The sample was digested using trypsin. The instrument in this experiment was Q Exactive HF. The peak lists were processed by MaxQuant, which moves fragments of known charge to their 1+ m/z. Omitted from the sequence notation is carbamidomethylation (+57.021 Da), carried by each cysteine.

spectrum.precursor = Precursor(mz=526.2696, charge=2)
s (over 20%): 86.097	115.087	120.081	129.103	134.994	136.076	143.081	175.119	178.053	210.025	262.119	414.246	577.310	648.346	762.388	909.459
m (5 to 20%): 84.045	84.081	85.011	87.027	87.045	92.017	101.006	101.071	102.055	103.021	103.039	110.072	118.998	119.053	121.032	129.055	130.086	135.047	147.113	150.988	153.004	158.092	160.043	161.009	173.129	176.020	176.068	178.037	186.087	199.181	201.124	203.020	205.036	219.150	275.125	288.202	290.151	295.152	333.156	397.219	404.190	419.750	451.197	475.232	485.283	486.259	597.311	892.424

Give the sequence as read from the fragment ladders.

Precursor m/z = 526.2696, charge = 2+, neutral mass = 1050.525 Da.

The y ladder begins at 19.018 (water plus a proton) and is read from the C-terminus:
y1 175.119: +156.101 = R
y? 414.246: +239.127 = residues not identified by this step
y? 577.310: +163.064 = Y
y? 648.346: +71.036 = A
y? 762.388: +114.042 = N
y? 909.459: +147.071 = F
End of the y ladder to MH+: 142.07 = a gap consistent with A + A

The b ions, taken from the N-terminus, build up from a proton (1.007):
b? 143.081: +142.074 = a gap consistent with A + A
b? 290.151: +147.070 = F
b? 404.190: +114.039 = N
b? 475.232: +71.042 = A

Together the steps give (142.074 Da)FNAY(239.127 Da)R, with each open stretch written as its mass.

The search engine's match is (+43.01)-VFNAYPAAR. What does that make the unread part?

142.074 Da is (+43.01)-V, whose residues add up to 142.074.
239.127 Da is PAA, whose residues add up to 239.127.
Total: 1050.525 Da calculated, 1050.525 Da from the precursor.

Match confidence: fairly high, 90%
Annotation: {"115.087": "a1+", "120.081": "immonium F", "136.076": "immonium Y", "143.081": "b1+", "158.092": "y1-NH3+", "175.119": "y1+", "186.087": "internal NA", "262.119": "internal FN", "290.151": "b2+", "333.156": "internal FNA", "397.219": "y4-NH3+", "404.190": "b3+", "414.246": "y4+", "475.232": "b4+", "577.310": "y5+", "648.346": "y6+", "762.388": "y7+", "892.424": "y8-NH3+", "909.459": "y8+"}